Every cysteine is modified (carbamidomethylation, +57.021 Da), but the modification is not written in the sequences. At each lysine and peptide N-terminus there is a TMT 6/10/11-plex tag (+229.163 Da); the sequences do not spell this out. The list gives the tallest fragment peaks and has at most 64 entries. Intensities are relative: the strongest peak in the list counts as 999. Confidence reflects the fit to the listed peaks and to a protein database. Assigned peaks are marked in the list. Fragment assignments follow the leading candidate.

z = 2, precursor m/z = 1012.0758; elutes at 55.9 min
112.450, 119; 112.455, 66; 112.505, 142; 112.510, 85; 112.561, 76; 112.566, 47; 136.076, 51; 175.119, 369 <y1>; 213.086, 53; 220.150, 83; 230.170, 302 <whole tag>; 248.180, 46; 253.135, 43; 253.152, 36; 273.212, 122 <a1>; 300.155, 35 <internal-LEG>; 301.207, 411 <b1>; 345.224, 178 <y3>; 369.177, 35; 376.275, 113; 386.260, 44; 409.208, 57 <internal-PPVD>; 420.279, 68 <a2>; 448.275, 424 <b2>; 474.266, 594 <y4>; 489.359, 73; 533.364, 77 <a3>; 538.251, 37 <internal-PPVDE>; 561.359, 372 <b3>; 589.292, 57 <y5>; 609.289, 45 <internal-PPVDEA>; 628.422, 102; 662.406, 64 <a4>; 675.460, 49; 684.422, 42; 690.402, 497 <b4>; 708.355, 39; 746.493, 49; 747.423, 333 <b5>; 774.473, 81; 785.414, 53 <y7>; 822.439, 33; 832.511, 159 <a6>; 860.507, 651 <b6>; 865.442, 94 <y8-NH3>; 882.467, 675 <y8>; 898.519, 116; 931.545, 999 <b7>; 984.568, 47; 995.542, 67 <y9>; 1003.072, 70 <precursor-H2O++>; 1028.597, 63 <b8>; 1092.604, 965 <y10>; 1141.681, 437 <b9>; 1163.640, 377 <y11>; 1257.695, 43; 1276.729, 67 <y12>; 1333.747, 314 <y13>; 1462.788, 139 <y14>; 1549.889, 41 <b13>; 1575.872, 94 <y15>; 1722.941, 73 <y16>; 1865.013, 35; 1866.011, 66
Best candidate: AFLEGLAPIPPVDEAVR [high, 99%]
Mods: only the fixed ones
Chemical formula: C91[13C]4H152N21[15N]O26
Calculated monoisotopic mass: 2022.1353 Da
Precursor error: +0.9 ppm
Share of listed intensity explained: 84%
Cleavages seen: 14 of 16
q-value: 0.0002
From protein: tRNA dimethylallyltransferase (miaA, A0ABX6NAD7)
Protein's organism: Oceanidesulfovibrio marinus
Order not shown by the fragments: P11-V12, A15-V16

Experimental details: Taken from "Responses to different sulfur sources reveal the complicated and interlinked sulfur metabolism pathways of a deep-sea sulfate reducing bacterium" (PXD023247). Taxonomy: Oceanidesulfovibrio marinus. Sample conditions: run type: fraction series; strain: CS1; material: cells. The proteins had been digested by trypsin. The mass spectrometer used was Q Exactive Plus, with HCD as the fragmentation method.